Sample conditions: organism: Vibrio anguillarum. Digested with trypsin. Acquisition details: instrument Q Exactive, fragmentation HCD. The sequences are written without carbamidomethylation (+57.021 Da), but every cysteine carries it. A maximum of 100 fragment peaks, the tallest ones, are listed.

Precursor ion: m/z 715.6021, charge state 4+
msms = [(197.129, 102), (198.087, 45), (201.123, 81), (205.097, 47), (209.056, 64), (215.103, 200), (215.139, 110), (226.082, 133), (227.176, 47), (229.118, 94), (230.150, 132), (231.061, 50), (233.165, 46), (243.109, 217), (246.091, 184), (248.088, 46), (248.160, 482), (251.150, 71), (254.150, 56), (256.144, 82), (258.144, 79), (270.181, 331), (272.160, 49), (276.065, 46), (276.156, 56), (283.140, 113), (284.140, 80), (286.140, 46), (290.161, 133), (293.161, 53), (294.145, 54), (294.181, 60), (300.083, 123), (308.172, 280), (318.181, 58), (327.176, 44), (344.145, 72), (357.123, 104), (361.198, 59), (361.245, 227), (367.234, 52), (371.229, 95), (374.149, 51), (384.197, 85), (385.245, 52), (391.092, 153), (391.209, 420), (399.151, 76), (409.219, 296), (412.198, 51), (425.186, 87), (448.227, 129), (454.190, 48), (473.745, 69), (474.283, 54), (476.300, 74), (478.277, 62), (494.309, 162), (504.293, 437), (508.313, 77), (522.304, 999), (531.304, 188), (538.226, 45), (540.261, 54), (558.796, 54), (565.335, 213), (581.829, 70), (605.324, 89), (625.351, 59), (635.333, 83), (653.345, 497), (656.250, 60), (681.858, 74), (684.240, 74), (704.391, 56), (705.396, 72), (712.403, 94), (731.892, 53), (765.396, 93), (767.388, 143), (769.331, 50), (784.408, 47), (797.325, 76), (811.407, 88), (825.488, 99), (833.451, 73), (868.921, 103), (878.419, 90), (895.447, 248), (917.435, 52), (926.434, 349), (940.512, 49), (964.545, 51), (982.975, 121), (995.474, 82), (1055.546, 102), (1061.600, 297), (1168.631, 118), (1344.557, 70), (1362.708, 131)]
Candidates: {"HGITIMNQIDDCVGHLDDLFGFLTK": 0.99}
Modifications: only the fixed ones; Elemental formula: C126H195N33O39S2; Precursor mass error: +2.2 ppm; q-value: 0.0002; Neutral mass: 2858.379 Da; Stretches of unproven order: H1-I3, C12-V13, G14-H15, T24-K25
Fragment assignments: {"y(2)": 248.160, "y(3)": 361.245, "y(4)": 508.313, "y(5)": 565.335, "y(6)": 712.403, "y(7)": 825.488, "y(8)": 940.512, "y(9)": 1055.546, "y(10)": 1168.631, "y(12)": 1362.708, "y(12)++": 681.858, "y(14)++": 811.407, "y(15)++": 868.921, "y(16)++": 926.434, "y(17)++": 982.975, "b(3)": 308.172, "b(4)": 409.219, "b(5)": 522.304, "b(6)": 653.345, "b(6)++": 327.176, "b(7)": 767.388, "b(7)++": 384.197, "b(8)": 895.447, "b(8)++": 448.227, "y(2)-H2O": 230.150, "y(16)-H2O++": 917.435, "b(3)-H2O": 290.161, "b(4)-H2O": 391.209, "b(5)-H2O": 504.293, "b(6)-H2O": 635.333, "b(8)-NH3": 878.419, "a(5)": 494.309, "a(6)": 625.351, "int. IT-H2O": 197.129, "int. ID-CO": 201.123, "int. FG": 205.097, "int. IT": 215.139, "int. ID": 229.118, "int. DD": 231.061, "int. NQ": 243.109, "int. MN": 246.091, "int. HL": 251.150, "int. GIT-H2O": 254.150, "int. GIT": 272.160, "int. DC": 276.065, "int. LFG": 318.181, "int. IDD": 344.145, "int. MNQ": 374.149, "int. GITI": 385.245, "int. DDC": 391.092, "int. CVGH": 454.190}